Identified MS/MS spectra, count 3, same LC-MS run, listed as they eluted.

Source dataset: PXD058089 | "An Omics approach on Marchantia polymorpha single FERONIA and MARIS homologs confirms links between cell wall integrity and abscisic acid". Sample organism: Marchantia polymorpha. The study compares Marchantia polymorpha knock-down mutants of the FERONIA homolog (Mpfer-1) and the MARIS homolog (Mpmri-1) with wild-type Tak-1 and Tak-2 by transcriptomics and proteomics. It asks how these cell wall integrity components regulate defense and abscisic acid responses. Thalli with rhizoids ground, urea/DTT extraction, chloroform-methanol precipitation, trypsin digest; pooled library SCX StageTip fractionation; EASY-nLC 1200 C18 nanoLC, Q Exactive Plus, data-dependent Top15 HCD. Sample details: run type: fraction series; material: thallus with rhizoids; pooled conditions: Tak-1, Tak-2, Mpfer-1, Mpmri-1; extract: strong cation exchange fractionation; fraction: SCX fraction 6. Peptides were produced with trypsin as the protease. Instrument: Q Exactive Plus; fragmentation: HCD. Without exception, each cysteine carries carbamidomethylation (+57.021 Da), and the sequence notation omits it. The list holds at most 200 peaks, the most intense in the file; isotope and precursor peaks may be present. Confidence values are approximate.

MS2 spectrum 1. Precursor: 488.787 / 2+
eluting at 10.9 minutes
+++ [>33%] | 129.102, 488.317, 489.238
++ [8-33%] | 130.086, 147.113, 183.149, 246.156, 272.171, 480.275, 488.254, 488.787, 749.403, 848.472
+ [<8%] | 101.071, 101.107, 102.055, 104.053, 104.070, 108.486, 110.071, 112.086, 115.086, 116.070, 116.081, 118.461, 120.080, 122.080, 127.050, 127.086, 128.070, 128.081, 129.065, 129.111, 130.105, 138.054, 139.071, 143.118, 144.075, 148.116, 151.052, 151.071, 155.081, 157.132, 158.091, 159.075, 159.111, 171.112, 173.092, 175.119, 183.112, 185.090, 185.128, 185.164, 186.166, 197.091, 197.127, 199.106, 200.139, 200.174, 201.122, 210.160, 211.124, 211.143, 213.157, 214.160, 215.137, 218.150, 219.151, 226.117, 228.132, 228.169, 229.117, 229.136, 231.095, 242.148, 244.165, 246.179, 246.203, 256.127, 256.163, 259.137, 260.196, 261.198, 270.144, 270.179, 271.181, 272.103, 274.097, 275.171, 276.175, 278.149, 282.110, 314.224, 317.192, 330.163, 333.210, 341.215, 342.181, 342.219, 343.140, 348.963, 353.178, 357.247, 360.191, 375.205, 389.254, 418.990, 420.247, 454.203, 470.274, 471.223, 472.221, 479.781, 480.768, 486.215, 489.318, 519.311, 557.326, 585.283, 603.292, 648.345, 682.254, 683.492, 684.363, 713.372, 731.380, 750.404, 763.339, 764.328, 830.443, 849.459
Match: KVTEVSSVK
Conf.: firm
Runners-up: none found
Formula: C42H77N11O15 | Order not fixed by the main ion series: none
Ions assigned: 101.107: a1, 102.055: immonium E, 129.102: y1-18, 130.086: y1-17, 130.105: y1-18 13C, 147.113: y1, 148.116: y1 13C, 200.174: a2, 210.160: b2-18, 211.143: b2-17, 228.169: b2, 246.179: y2, 330.163: internal-VTE, 333.210: y3, 375.205: y7^2, 420.247: y4, 479.781: parent-18^2, 480.275: parent-17^2, 488.787: parent^2, 519.311: y5, 557.326: b5, 648.345: y6, 713.372: b7-18, 731.380: b7, 749.403: y7, 750.404: y7 13C, 830.443: b8, 848.472: y8

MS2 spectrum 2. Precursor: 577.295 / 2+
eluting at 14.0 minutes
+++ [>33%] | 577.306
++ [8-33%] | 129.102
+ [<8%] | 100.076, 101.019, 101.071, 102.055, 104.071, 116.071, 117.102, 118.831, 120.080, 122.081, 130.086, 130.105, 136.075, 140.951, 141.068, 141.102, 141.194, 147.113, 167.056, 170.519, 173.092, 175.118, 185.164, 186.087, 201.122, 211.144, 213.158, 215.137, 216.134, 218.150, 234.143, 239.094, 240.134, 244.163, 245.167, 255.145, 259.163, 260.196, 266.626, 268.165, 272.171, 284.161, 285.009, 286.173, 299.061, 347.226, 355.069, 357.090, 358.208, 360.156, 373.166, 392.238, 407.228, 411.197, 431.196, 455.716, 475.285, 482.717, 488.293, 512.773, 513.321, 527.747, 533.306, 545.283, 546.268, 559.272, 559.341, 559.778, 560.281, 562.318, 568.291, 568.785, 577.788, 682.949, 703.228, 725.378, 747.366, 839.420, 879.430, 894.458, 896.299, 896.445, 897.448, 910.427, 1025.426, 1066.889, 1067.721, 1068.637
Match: EKGNYSQLSK
Conf.: firm
Runners-up: none found
Formula: C49H80N14O18 | Order not fixed by the main ion series: none
Ions assigned: 101.071: immonium Q, 102.055: a1, 129.102: y1-18, 130.086: y1-17, 130.105: y1-18 13C, 136.075: immonium Y, 147.113: y1, 216.134: y2-18, 234.143: y2, 240.134: b2-18, 347.226: y3, 411.197: b4-18, 475.285: y4, 512.773: y9^2, 545.283: y5-17, 562.318: y5, 568.291: parent-18^2, 568.785: parent-17^2, 725.378: y6, 839.420: y7, 879.430: y8-17, 896.445: y8, 897.448: y8 13C

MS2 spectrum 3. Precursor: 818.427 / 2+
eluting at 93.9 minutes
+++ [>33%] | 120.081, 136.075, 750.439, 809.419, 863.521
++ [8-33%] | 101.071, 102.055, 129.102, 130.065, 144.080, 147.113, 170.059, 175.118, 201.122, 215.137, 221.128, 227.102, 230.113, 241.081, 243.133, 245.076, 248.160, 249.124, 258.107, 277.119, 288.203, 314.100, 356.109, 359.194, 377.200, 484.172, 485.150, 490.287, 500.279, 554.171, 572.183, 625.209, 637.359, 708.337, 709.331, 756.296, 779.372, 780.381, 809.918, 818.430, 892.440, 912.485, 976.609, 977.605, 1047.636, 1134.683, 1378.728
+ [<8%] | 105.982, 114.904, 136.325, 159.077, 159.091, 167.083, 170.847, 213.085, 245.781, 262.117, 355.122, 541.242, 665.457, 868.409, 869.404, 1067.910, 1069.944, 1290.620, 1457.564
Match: QEDESALLLFLETK
Conf.: firm
Runners-up: none found
Formula: C73H118N16O26 | Order not fixed by the main ion series: Q1-E2, D3-E4
Ions assigned: 101.071: a1, 102.055: immonium E, 120.081: immonium F, 129.102: y1-18, 147.113: y1, 159.077: internal-SA, 215.137: internal-LE-28, 230.113: a2, 241.081: b2-17, 243.133: internal-LE, 245.076: internal-ED, 248.160: y2, 258.107: b2, 355.122: b3-18, 356.109: b3-17, 359.194: y3-18, 377.200: y3, 484.172: b4-18, 485.150: b4-17, 490.287: y4, 572.183: b5-17, 637.359: y5, 750.439: y6, 756.296: b7-17, 809.419: parent-18^2, 809.918: parent-18^2 13C, 818.430: parent^2, 863.521: y7, 868.409: b8-18, 976.609: y8, 977.605: y8 13C, 1047.636: y9, 1134.683: y10, 1378.728: y12